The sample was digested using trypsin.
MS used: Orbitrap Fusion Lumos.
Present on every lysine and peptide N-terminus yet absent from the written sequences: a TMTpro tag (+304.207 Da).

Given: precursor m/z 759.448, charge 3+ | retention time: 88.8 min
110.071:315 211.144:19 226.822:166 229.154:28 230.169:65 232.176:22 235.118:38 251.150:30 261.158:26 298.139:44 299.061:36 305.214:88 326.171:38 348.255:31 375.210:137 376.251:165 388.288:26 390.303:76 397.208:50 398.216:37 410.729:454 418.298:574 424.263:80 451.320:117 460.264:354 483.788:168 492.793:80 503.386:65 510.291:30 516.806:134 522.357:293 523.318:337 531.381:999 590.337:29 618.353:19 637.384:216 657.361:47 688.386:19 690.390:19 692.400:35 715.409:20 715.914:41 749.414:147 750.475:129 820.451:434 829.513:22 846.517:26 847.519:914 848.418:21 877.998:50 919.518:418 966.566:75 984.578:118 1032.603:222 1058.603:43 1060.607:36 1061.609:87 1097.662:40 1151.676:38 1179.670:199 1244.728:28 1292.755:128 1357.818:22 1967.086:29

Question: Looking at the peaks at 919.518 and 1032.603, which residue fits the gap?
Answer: Gap of 113.085 observed, consistent with residue mass 113.084 for leucine or isoleucine (L/I).

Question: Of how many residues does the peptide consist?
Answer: Its length is 15 residues.

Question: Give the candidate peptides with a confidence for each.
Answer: AFPEAVLFIHPLDAK
Confidence in the match: 0.99

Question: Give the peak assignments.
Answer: 110.071 (immonium H) | 211.144 (int(PL)) | 235.118 (int(HP)) | 251.150 (int(IH)) | 261.158 (int(LF)) | 298.139 (int(PEA)) | 305.214 (whole tag) | 326.171 (int(PLD)) | 348.255 (a1) | 376.251 (b1) | 397.208 (int(PEAV)) | 398.216 (int(FIH)) | 424.263 (y5^2+) | 451.320 (y1) | 483.788 (y6-H2O^2+) | 492.793 (y6^2+) | 510.291 (int(PEAVL)) | 522.357 (y2) | 523.318 (b2) | 637.384 (y3) | 657.361 (int(PEAVLF)) | 715.409 (b10^2+) | 749.414 (b4) | 820.451 (b5) | 829.513 (y5-H2O) | 847.519 (y5) | 877.998 (b13^2+) | 919.518 (b6) | 966.566 (y6-H2O) | 984.578 (y6) | 1032.603 (b7) | 1097.662 (y7) | 1151.676 (a8) | 1179.670 (b8) | 1244.728 (y8) | 1292.755 (b9) | 1357.818 (y9)

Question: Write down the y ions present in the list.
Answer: y1, y2, y3, y5, y6, y7, y8 and y9.